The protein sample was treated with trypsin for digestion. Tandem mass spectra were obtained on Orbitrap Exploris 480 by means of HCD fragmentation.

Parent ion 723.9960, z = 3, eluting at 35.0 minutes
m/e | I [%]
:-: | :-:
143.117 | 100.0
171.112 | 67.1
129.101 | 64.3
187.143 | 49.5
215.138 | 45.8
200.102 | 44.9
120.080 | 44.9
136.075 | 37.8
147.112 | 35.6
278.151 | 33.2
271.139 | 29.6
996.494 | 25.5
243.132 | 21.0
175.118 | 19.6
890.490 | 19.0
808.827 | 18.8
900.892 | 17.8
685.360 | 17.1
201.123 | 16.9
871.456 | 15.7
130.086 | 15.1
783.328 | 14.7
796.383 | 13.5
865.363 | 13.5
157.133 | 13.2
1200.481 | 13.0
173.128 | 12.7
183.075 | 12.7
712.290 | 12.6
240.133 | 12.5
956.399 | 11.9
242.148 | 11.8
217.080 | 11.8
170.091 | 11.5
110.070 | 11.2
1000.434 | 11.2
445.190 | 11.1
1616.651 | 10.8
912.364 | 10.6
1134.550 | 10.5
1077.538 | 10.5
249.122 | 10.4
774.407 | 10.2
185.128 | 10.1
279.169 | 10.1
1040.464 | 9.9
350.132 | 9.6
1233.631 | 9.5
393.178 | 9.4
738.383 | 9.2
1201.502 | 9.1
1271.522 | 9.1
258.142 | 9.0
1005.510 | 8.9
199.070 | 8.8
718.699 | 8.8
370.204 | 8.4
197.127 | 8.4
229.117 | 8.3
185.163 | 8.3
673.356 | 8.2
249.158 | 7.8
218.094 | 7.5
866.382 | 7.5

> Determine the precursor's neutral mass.
The value is 2168.966 Da, the product of (m/z − 1.00728) and 3.

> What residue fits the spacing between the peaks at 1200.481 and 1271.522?
A difference of 71.041 is observed; it matches alanine (A), residue mass 71.037.

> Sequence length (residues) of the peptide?
The peptide has 20 residues.

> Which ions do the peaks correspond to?
120.080: immonium F, 129.101: y1-H2O, 130.086: y1-NH3, 143.117: a2, 147.112: y1, 157.133: internal-AI-CO, 171.112: b2, 185.128: internal-AI, 187.143: internal-IT-CO, 197.127: internal-IT-H2O, 199.070: internal-TD-H2O, 200.102: internal-AQ, 215.138: internal-IT, 217.080: internal-TD, 240.133: internal-KE-H2O, 242.148: b3, 258.142: internal-KE, 271.139: internal-AQA, 278.151: y2, 370.204: b4, 393.178: y3, 712.290: y6, 783.328: y7, 808.827: y14^2, 865.363: y15^2, 900.892: y16^2, 912.364: y8, 956.399: y17-NH3^2, 1000.434: y18^2, 1040.464: y9, 1200.481: y10, 1271.522: y11, 1616.651: y14

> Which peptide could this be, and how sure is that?
AVAQAITDEAC(+57.02)KEAGFDDMK
Chance of being right: 99%

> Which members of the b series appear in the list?
b2, b3 and b4.

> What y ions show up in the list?
y1, y2, y3, y6, y7, y8, y9, y10, y11, y14, y15, y16 and y18.

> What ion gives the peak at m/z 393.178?
Peak m/z 393.178 -> y3: the last 3 residues (DMK), charge 1+.

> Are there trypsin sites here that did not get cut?
1, C-terminal to K12.